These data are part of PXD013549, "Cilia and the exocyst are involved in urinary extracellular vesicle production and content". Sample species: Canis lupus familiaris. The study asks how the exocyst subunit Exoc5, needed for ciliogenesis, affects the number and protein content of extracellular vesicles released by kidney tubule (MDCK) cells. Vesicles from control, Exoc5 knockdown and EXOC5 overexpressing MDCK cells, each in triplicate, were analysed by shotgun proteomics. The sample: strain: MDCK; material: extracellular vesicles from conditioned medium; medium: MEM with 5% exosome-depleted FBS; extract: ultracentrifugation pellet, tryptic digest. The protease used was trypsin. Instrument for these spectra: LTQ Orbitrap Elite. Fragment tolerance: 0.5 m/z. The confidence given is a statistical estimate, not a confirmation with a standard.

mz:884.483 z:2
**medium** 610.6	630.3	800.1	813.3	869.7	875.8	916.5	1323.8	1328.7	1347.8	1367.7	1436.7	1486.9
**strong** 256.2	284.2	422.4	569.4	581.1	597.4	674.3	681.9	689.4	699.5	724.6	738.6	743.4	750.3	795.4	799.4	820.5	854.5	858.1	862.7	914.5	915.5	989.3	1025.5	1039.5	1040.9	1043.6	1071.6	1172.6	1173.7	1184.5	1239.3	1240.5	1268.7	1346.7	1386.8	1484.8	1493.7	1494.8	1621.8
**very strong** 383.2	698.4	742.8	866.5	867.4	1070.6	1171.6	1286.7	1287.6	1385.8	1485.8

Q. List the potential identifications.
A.
* [+57.0215]-LLVVDKETDEFFKK (90%)

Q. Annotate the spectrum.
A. [(1070.6, "b9"), (1171.6, "y9"), (1286.7, "y10"), (383.2, "b3"), (1287.6, "y10 M+1"), (742.8, "y12²⁺"), (1385.8, "y11"), (698.4, "y5"), (914.5, "y7"), (1346.7, "b11"), (1386.8, "y11 M+1"), (256.2, "a2"), (284.2, "b2"), (1043.6, "y8"), (1172.6, "y9 M+1"), (1484.8, "y12"), (854.5, "b7"), (1071.6, "b9 M+1"), (597.4, "b5"), (1025.5, "y8-H2O"), (1621.8, "b13"), (1493.7, "b12"), (699.5, "y5 M+1"), (915.5, "y7 M+1"), (1494.8, "b12 M+1"), (569.4, "y4"), (1268.7, "y10-H2O"), (799.4, "y13²⁺"), (795.4, "y6-H2O"), (422.4, "y3"), (1347.8, "b11 M+1"), (813.3, "y6"), (1367.7, "y11-H2O"), (875.8, "prec-H2O²⁺"), (1328.7, "b11-H2O")]

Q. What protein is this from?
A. Na(+)/H(+) exchange regulatory cofactor NHE-RF (NHERF1, A0A8P0SA85), residues 235 to 248; number of other genes with the same peptide: 1.

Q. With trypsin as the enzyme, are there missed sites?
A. The count is 2, after K6 and K13.

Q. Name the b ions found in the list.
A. b2, b3, b5, b7, b9, b11, b12 and b13.